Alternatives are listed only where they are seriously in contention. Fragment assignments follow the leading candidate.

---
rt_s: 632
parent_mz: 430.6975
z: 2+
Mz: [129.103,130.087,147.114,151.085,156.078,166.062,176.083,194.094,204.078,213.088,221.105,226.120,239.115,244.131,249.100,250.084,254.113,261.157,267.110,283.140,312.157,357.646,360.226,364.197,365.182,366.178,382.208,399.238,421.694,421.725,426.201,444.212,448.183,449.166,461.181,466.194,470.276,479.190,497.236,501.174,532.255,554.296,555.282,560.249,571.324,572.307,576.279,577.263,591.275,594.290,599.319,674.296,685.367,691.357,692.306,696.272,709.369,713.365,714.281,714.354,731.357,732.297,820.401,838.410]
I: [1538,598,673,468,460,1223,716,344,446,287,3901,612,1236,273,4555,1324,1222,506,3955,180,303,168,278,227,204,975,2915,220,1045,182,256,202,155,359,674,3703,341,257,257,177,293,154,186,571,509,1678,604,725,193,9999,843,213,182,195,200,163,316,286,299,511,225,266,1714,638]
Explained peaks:
147.114  y1
261.157  y2
360.226  y3
497.236  y4
594.290  y5
366.178  y6^2
267.110  b2
501.174  b4
714.281  b6
357.646  b6^2
129.103  y1-H2O
130.087  y1-NH3
244.131  y2-NH3
576.279  y5-H2O
577.263  y5-NH3
249.100  b2-H2O
696.272  b6-H2O
239.115  a2
421.694  precursor-H2O^2
448.183  PD(na)VN internal
Best candidate: EHPDVNK, carrying a sodium ion in place of a proton (+21.982 Da) at an undetermined site [0.90]

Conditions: The proteins were cleaved with trypsin. The spectra come from Orbitrap Exploris 480, and fragmentation was by HCD.